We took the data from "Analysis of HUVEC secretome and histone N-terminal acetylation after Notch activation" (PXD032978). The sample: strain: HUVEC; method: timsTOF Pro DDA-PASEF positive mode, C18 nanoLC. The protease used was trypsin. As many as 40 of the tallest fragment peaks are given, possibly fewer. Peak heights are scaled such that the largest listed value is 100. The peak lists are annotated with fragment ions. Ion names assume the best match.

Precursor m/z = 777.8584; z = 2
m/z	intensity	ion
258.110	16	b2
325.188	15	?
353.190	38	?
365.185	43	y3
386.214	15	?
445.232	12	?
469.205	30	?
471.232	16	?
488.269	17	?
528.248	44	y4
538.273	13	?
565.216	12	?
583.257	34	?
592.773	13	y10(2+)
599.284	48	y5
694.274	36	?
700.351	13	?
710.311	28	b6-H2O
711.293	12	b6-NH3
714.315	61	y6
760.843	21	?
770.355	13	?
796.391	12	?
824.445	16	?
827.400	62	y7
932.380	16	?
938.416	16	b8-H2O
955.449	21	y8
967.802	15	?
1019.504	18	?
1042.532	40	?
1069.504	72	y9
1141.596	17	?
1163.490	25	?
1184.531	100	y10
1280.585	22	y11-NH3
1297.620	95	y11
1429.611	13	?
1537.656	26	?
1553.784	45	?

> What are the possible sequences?
EQLDNQLDAYMSK [secure, 99%]

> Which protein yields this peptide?
Chromatin target of PRMT1 protein (CHTOP, Q9Y3Y2), residues 214 to 226.

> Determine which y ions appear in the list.
y3, y4, y5, y6, y7, y8, y9, y10 and y11.